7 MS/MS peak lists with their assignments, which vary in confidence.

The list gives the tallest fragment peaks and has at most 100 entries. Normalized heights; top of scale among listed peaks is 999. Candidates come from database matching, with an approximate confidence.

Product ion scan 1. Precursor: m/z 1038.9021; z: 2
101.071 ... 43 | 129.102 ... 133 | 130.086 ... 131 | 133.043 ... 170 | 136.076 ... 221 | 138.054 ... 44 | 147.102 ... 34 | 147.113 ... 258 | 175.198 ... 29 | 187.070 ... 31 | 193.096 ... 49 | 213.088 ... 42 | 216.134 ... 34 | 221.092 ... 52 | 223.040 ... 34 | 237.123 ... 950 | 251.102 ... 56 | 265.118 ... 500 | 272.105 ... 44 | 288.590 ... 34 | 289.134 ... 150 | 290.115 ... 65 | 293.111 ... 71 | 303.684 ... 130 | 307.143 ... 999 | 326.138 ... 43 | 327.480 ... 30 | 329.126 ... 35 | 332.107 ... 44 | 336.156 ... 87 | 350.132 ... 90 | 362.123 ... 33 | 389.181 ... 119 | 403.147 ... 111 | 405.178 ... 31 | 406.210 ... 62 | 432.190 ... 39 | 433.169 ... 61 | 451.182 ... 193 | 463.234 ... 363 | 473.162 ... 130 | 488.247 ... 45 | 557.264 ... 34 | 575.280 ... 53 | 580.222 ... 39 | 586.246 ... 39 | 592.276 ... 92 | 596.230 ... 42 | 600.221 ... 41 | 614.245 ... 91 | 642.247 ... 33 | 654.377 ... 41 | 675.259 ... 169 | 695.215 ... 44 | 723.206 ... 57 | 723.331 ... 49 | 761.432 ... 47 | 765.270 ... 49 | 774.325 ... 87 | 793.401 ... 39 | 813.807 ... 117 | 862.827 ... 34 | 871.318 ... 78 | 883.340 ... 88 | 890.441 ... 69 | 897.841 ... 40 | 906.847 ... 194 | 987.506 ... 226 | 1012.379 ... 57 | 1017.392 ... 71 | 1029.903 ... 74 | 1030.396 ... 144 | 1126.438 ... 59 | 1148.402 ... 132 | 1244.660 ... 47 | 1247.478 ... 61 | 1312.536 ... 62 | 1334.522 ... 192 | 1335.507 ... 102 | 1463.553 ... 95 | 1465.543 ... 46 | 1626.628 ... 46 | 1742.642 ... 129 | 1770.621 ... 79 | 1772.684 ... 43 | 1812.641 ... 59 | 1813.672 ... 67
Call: TYADYESVNEC(cam)MEGVC(cam)K, carrying a sodium ion in place of a proton (+21.982 Da) at an undetermined site
Confidence in the match: 90%
Species: Homo sapiens
Peak labels: y1 at 147.113; y2 at 307.143; y3 at 406.210; y4 at 463.234; y5 at 592.276; y7 at 883.340; y8 at 1012.379; y9 at 1126.438; y11 at 1312.536; y12 at 1463.553; y13 at 1626.628; y13++ at 813.807; y14++ at 871.318; y15++ at 906.847; b2 at 265.118; b3 at 336.156; b4 at 451.182; b5 at 614.245; b6 at 765.270; y1-H2O at 129.102; y1-NH3 at 130.086; y2-H2O at 289.134; y2-NH3 at 290.115; y3-NH3 at 389.181; y14-NH3++ at 862.827; y15-H2O++ at 897.841; b4-H2O at 433.169; b5-H2O at 596.230; a2 at 237.123; parent-H2O++ at 1029.903; parent-NH3++ at 1030.396; internal-AD at 187.070; internal-YAD at 350.132; Imm-C(cam) at 133.043; Imm-Y at 136.076

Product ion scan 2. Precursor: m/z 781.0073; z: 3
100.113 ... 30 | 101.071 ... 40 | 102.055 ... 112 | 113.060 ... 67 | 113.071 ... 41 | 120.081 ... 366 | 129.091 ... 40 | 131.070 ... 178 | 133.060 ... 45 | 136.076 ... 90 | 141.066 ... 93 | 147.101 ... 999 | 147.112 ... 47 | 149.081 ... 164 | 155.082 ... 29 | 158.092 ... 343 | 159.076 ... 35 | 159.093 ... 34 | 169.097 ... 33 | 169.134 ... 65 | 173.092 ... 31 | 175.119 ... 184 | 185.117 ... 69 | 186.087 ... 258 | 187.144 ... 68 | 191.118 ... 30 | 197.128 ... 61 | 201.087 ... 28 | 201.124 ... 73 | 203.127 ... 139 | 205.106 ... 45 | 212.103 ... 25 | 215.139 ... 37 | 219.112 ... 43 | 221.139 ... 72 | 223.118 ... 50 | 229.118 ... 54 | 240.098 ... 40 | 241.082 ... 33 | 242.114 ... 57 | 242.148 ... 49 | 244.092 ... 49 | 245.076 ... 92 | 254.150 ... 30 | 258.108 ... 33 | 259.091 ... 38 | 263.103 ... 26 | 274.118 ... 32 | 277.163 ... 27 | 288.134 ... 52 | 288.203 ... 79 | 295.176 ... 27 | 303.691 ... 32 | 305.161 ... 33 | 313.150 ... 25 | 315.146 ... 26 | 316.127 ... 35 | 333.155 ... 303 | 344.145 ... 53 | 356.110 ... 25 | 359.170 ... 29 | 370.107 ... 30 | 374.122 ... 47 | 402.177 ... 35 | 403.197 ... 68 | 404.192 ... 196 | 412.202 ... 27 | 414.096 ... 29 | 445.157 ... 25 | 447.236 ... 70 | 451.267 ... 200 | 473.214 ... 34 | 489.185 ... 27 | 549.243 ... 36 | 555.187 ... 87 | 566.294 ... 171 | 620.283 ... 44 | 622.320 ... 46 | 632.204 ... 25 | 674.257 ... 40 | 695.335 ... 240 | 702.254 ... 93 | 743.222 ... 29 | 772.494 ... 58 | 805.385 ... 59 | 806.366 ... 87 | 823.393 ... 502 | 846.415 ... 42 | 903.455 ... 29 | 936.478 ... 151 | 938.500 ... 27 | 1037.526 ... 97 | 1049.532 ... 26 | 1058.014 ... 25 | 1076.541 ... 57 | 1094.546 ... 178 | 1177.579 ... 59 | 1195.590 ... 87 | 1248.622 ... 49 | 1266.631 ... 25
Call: NAFAC(triox)FDEEATGTIQEDYLR
Confidence in the match: 90%
Mass error: +6.3 ppm
Explained intensity: 62%
Order taken from the database: N1-A2, D7-E9
Peak labels: y1 at 175.119; y2 at 288.203; y3 at 451.267; y4 at 566.294; y5 at 695.335; y6 at 823.393; y6++ at 412.202; y7 at 936.478; y8 at 1037.526; y9 at 1094.546; y10 at 1195.590; y11 at 1266.631; b2 at 186.087; b3 at 333.155; b4 at 404.192; b5 at 555.187; b6 at 702.254; y6-H2O at 805.385; y6-NH3 at 806.366; y6-H2O++ at 403.197; y9-H2O at 1076.541; y10-H2O at 1177.579; y11-H2O at 1248.622; b3-H2O at 315.146; b3-NH3 at 316.127; a2 at 158.092; a3 at 305.161; a6 at 674.257; internal-TG-H2O at 141.066; internal-AT-H2O at 155.082; internal-TG at 159.076; internal-AT at 173.092; internal-TI-CO at 187.144; internal-AF-CO at 191.118; internal-TI-H2O at 197.128; internal-EA at 201.087; internal-TI at 215.139; internal-AF at 219.112; internal-QE-H2O at 240.098; internal-EE-H2O at 241.082; internal-IQ at 242.148; internal-DE at 245.076; internal-QE at 258.108; internal-EE at 259.091; internal-FD at 263.103; internal-DEE-H2O at 356.110; internal-FAC(triox) at 370.107; internal-DEE at 374.122; internal-C(triox)FD at 414.096; internal-DEEA at 445.157; Imm-Q at 101.071; Imm-E at 102.055; Imm-F at 120.081; Imm-Y at 136.076

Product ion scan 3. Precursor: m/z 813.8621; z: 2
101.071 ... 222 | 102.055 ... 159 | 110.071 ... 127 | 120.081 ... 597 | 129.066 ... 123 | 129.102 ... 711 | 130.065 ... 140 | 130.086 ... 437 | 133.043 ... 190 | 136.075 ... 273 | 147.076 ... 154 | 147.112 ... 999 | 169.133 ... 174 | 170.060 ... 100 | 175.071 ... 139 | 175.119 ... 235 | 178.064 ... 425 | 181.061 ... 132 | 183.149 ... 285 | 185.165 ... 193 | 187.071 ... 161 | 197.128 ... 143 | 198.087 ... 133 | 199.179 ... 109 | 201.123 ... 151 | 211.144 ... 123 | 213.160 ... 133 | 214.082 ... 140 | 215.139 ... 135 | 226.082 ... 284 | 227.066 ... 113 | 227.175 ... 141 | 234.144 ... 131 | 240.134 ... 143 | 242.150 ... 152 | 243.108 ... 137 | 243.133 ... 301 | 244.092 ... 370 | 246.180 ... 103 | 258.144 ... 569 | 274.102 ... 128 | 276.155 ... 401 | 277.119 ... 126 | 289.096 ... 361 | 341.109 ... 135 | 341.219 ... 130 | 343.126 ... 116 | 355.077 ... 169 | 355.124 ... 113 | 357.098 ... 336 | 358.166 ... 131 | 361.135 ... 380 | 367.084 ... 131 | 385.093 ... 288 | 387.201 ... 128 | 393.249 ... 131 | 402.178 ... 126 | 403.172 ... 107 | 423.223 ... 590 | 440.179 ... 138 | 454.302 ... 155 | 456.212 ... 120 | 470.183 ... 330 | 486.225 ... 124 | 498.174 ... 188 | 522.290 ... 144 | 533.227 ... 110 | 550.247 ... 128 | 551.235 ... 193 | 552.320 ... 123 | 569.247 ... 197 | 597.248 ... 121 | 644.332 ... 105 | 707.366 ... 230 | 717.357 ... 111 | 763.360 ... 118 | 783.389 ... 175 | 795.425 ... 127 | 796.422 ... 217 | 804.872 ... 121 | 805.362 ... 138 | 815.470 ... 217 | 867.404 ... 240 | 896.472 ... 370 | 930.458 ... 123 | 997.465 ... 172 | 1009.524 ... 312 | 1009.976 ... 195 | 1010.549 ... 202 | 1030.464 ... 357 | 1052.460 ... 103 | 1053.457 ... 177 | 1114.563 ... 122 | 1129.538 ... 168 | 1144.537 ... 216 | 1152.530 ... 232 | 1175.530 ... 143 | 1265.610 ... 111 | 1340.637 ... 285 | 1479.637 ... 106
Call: SSGEIVYC(cam)GQVFEK, carrying an aluminium ion in place of three protons (+23.958 Da) at an undetermined site
Confidence in the match: 90%
Species: Homo sapiens
Peak labels: y1 at 147.112; y2 at 276.155; y3 at 423.223; y4 at 522.290; y6 at 707.366; y7 at 867.404; y8 at 1030.464; y9 at 1129.538; b2 at 175.071; b4 at 385.093; b5 at 498.174; b6 at 597.248; y1-H2O at 129.102; y1-NH3 at 130.086; y2-H2O at 258.144; b3-H2O at 214.082; b4-H2O at 367.084; a2 at 147.076; a4 at 357.098; a5 at 470.183; a6 at 569.247; Imm-Q at 101.071; Imm-E at 102.055; Imm-F at 120.081; Imm-C(cam) at 133.043; Imm-Y at 136.075

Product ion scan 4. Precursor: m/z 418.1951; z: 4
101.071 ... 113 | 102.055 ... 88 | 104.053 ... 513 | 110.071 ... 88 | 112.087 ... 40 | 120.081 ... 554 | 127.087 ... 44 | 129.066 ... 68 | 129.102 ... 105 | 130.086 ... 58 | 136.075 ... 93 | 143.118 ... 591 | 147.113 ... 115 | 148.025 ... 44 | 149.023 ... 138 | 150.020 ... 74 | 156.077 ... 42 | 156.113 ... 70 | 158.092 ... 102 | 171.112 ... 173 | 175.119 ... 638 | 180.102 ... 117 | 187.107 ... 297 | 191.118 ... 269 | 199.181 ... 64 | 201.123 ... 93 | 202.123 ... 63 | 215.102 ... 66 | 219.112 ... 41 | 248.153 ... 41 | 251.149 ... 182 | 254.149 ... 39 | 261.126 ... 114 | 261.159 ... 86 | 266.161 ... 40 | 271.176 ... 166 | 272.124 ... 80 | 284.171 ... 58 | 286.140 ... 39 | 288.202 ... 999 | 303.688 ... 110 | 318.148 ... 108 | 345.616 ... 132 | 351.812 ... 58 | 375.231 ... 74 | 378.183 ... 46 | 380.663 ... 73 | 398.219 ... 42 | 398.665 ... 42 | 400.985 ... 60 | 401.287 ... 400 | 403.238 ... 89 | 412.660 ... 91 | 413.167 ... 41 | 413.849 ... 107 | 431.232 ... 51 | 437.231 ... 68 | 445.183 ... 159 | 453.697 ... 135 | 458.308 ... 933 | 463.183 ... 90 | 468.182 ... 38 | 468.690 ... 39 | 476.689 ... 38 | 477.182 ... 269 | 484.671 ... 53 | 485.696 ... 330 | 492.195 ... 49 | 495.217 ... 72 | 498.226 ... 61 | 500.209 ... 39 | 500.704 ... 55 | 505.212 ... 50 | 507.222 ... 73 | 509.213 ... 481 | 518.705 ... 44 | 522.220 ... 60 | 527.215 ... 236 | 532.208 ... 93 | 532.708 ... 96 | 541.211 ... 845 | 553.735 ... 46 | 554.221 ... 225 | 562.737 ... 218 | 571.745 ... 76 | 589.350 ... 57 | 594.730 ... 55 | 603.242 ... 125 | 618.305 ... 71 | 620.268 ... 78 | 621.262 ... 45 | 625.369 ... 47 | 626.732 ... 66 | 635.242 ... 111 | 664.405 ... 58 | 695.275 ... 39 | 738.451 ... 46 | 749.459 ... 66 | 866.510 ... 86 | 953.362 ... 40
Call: IM(ox)GIPEEEQMGLLR with a calcium ion in place of two protons (+37.947 Da); the site is not settled
Confidence in the match: 90%
Species: Homo sapiens
Peak labels: y1 at 175.119; y2 at 288.202; y3 at 401.287; y4 at 458.308; y5 at 589.350; y8++ at 507.222; y9++ at 571.745; y10++ at 620.268; b2 at 261.126; b3 at 318.148; b4 at 431.232; b8 at 953.362; y1-NH3 at 158.092; y2-NH3 at 271.176; y9-H2O++ at 562.737; b3-CH4SO at 254.149; a4 at 403.238; Imm-Q at 101.071; Imm-E at 102.055; Imm-M at 104.053; Imm-R-NH3 at 112.087

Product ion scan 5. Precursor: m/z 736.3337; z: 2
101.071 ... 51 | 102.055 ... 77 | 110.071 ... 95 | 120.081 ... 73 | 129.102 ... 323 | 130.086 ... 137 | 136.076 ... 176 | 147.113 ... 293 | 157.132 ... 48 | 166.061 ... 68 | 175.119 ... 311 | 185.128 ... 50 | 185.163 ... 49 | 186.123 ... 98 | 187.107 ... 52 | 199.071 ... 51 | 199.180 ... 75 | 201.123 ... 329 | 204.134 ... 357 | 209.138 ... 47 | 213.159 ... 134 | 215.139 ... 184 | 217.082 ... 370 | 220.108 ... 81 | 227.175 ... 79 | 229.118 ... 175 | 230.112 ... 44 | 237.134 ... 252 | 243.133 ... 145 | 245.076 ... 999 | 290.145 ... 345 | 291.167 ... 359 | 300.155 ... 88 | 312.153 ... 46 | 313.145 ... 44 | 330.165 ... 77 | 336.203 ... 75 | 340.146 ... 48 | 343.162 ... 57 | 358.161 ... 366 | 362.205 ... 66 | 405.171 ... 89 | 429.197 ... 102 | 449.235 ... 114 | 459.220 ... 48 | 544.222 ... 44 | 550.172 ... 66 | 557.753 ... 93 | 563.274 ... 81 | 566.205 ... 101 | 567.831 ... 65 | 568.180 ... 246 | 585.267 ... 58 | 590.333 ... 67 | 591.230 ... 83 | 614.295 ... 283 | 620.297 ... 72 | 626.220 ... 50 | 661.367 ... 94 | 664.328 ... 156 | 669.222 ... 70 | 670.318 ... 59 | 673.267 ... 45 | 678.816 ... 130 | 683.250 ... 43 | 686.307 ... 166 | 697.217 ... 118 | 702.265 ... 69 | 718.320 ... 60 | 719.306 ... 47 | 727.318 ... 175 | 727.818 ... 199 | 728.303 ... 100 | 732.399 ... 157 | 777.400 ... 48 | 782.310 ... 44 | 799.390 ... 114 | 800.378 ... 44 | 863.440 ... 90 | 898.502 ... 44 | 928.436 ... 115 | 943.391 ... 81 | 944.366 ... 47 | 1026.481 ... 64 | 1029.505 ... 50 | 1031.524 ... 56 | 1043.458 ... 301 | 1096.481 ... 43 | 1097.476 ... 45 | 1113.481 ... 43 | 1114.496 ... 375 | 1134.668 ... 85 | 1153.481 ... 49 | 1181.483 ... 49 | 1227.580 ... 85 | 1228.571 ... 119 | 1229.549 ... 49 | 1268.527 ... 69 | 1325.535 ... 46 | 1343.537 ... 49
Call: no reliable match

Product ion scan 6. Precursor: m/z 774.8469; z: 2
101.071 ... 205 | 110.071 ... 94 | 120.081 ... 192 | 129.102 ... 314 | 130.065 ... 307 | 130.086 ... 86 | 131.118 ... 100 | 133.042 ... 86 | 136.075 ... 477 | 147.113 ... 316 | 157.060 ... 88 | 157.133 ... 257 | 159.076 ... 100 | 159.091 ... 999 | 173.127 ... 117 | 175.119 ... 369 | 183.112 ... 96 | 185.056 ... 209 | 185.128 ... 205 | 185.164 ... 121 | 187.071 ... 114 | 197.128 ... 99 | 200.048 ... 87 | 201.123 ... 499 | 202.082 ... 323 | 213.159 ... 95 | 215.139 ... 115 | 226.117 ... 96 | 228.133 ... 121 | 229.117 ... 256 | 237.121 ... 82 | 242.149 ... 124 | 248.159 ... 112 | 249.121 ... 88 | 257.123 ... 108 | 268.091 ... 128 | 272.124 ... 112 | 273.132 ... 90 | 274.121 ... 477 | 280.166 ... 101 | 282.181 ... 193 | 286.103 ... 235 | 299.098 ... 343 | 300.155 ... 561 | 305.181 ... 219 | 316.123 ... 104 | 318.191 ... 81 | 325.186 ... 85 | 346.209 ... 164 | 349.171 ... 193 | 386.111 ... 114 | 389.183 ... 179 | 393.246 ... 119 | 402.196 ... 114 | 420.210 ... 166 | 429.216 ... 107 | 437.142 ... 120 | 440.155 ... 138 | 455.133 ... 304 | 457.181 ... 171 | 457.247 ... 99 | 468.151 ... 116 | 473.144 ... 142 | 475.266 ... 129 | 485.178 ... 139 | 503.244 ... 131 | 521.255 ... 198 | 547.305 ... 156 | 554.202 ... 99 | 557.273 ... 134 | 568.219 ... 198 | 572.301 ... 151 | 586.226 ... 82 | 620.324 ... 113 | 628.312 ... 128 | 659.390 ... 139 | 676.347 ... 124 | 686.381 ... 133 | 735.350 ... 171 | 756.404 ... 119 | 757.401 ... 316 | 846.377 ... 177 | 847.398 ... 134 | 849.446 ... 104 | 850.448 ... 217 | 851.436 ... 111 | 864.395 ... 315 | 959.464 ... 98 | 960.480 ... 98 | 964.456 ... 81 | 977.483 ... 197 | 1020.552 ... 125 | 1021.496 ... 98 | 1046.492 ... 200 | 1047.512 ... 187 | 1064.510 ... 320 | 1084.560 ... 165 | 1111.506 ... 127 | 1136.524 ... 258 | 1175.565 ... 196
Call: SNN(-nh3)WSLEDVTASDK
Confidence in the match: 60%
Also possible: SN(-nh3)NWSLEDVTASDK [5%]; something else [35%]
The peaks do not settle the modification site.
Peak labels (best match): y1 at 147.113; y3 at 349.171; y4 at 420.210; y5 at 521.255; y6 at 620.324; y7 at 735.350; y8 at 864.395; y9 at 977.483; y10 at 1064.510; b2 at 202.082; b3 at 299.098; b4 at 485.178; y1-H2O at 129.102; y1-NH3 at 130.086; y4-H2O at 402.196; y5-H2O at 503.244; y8-H2O at 846.377; y9-H2O at 959.464; y10-H2O at 1046.492; b2-NH3 at 185.056; b4-NH3 at 468.151; b5-H2O at 554.202; a4 at 457.181; Imm-W at 159.091

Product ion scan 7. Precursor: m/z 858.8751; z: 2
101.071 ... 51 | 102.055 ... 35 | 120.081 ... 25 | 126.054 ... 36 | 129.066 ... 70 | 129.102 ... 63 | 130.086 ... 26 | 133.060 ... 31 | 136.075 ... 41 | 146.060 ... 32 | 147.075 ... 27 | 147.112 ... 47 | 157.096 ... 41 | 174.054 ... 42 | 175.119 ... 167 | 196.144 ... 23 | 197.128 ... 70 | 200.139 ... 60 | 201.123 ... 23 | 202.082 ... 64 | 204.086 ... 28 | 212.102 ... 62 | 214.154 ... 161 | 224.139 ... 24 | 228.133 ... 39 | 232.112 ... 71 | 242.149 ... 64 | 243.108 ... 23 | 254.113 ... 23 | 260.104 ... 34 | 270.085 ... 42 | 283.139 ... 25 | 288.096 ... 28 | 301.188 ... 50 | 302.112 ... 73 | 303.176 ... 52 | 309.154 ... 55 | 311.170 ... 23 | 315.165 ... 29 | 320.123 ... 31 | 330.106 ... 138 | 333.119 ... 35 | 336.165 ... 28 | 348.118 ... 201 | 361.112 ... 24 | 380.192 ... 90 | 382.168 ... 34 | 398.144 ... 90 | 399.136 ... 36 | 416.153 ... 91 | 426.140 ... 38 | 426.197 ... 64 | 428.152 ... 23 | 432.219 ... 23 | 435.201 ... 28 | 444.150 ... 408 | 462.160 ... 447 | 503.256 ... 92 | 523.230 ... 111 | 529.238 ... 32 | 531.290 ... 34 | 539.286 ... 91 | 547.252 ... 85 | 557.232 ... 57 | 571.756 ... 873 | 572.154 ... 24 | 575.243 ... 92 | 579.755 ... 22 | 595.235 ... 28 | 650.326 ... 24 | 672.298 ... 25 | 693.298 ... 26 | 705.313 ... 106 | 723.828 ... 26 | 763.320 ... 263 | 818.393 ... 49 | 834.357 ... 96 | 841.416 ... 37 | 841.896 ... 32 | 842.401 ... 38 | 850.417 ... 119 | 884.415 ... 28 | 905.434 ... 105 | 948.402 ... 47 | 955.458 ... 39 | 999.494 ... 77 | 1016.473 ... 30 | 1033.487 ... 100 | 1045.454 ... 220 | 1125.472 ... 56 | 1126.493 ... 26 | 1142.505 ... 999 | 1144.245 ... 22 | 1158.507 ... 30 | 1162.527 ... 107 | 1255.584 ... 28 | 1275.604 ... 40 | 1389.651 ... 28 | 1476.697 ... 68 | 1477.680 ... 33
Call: EW(diox)NLPPNAPAC(cam)MER
Confidence in the match: 90%
Mass error: -2.3 ppm
Explained intensity: 59%
Species: Homo sapiens
Order taken from the database: E1-W2, P9-A10, M12-E13
Peak labels: y1 at 175.119; y3 at 435.201; y4 at 595.235; y6 at 763.320; y7 at 834.357; y8 at 948.402; y9 at 1045.454; y9++ at 523.230; y10 at 1142.505; y10++ at 571.756; y11 at 1255.584; b2 at 348.118; b3 at 462.160; b4 at 575.243; b5 at 672.298; y10-NH3 at 1125.472; b2-H2O at 330.106; b3-H2O at 444.150; b4-H2O at 557.232; a1 at 102.055; a2 at 320.123; a4 at 547.252; internal-NL-CO at 200.139; internal-PN at 212.102; internal-NL at 228.133; internal-PNA at 283.139; internal-PPN at 309.154; internal-W(diox)N at 333.119; internal-PPNA at 380.192

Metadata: In terms of species, the sample is from Homo sapiens. The sample: strain: HEK293T; material: cell lysate; extract: anti-FLAG immunoprecipitate, 3×FLAG peptide eluate; time: 48 h after transfection. Digestion enzyme: trypsin. MS2 spectra: HCD, acquired on Q Exactive HF.